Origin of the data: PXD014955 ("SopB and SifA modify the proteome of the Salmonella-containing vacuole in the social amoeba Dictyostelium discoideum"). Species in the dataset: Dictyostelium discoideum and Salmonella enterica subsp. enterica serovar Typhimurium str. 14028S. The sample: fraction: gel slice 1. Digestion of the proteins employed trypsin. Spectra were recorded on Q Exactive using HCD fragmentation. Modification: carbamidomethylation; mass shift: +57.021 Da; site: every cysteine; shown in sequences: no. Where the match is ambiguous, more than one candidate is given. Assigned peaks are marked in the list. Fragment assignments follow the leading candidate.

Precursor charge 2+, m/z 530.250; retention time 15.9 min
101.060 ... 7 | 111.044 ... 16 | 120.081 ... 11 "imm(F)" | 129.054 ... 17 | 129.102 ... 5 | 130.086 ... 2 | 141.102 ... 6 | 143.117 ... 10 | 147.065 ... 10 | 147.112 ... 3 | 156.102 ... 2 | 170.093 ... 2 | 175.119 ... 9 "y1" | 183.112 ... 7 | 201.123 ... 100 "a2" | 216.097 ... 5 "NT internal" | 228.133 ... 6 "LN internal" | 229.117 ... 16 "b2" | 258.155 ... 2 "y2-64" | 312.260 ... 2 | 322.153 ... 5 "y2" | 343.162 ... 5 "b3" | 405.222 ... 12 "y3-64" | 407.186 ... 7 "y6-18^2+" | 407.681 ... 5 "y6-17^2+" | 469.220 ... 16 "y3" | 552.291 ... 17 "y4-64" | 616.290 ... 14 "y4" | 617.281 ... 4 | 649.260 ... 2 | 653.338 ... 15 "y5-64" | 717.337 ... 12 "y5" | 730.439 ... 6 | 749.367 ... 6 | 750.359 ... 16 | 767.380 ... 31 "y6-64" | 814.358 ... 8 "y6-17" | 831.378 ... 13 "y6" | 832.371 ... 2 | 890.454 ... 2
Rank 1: DLNTFFM[+15.9949]R [secure, 99%]
Modifications: oxidation on M7
Formula: C47H70N12O14S
Calculated monoisotopic mass: 1058.4855 Da
Explained intensity: 71%
Bonds covered: 6 of 7
Protein: Nucleolar protein 56 (nop56, Q54MT2)
Location: 179-186
Order not fixed by the main ion series: D1-L2